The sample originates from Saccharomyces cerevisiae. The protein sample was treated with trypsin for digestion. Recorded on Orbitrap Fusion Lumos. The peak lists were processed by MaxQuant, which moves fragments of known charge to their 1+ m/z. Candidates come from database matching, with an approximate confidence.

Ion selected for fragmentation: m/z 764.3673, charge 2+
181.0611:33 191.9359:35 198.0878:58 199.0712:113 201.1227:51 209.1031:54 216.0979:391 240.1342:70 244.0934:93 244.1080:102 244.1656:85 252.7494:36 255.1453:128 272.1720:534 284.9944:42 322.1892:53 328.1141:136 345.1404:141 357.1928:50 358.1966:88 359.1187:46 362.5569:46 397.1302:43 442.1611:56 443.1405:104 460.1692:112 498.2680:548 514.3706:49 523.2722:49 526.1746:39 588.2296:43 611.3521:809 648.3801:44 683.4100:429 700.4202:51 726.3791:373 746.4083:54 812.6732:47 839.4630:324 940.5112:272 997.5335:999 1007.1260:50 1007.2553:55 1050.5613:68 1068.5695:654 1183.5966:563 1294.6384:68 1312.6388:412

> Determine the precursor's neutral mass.
1526.720 Da, which is the difference m/z − 1.00728 multiplied by 2.

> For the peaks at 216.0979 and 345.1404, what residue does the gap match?
Subtraction gives 129.0425, which matches the residue mass of glutamate (E) (129.0426).

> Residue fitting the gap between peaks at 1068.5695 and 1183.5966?
Difference 115.0271, in line with aspartate (D) (residue mass 115.0269).

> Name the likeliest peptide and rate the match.
TNEDAGTLDLPEPR (99%)

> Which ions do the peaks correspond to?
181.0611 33 ?
191.9359 35 ?
198.0878 58 b(2)-H2O
199.0712 113 b(2)-NH3
201.1227 51 ?
209.1031 54 ?
216.0979 391 b(2)
240.1342 70 ?
244.0934 93 internal NE
244.1080 102 ?
244.1656 85 ?
252.7494 36 ?
255.1453 128 y(2)-NH3
272.1720 534 y(2)
284.9944 42 ?
322.1892 53 ?
328.1141 136 b(3)-NH3
345.1404 141 b(3)
357.1928 50 ?
358.1966 88 ?
359.1187 46 internal NED
362.5569 46 ?
397.1302 43 ?
442.1611 56 b(4)-H2O
443.1405 104 b(4)-NH3
460.1692 112 b(4)
498.2680 548 y(4)
514.3706 49 ?
523.2722 49 ?
526.1746 39 ?
588.2296 43 b(6)
611.3521 809 y(5)
648.3801 44 ?
683.4100 429 ?
700.4202 51 ?
726.3791 373 y(6)
746.4083 54 ?
812.6732 47 ?
839.4630 324 y(7)
940.5112 272 y(8)
997.5335 999 y(9)
1007.1260 50 ?
1007.2553 55 ?
1050.5613 68 y(10)-H2O
1068.5695 654 y(10)
1183.5966 563 y(11)
1294.6384 68 y(12)-H2O
1312.6388 412 y(12)

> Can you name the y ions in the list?
y2, y4, y5, y6, y7, y8, y9, y10, y11 and y12.